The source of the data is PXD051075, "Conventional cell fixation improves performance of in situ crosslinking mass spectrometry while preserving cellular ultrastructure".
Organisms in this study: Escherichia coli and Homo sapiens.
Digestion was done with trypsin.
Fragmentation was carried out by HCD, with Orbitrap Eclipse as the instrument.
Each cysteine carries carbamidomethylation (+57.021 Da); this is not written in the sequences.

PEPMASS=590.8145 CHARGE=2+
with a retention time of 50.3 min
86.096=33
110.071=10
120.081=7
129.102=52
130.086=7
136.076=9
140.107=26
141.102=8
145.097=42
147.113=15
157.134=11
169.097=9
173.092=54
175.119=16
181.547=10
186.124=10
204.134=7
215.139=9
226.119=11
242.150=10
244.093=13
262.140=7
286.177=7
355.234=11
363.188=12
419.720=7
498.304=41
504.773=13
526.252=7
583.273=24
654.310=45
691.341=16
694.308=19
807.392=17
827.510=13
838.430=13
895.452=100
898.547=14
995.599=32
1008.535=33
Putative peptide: TAIGK(prop)AGYTDK (confidence 90%)
PTMs: propionylation on K5
Calculated monoisotopic mass: 1179.6136 Da
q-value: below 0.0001
Protein's organism: Homo sapiens
Order not shown by the fragments: T1-A2
Annotated peaks: 147.113 -> y1, 262.140 -> y2, 363.188 -> y3, 526.252 -> y4, 583.273 -> y5, 654.310 -> y6, 838.430 -> y7, 419.720 -> y7++, 895.452 -> y8, 1008.535 -> y9, 504.773 -> y9++, 173.092 -> b2, 286.177 -> b3, 129.102 -> y1-H2O, 130.086 -> y1-NH3, 145.097 -> a2, 242.150 -> internal-GK(prop), 355.234 -> internal-IGK(prop), 86.096 -> imm. L/I, 136.076 -> imm. Y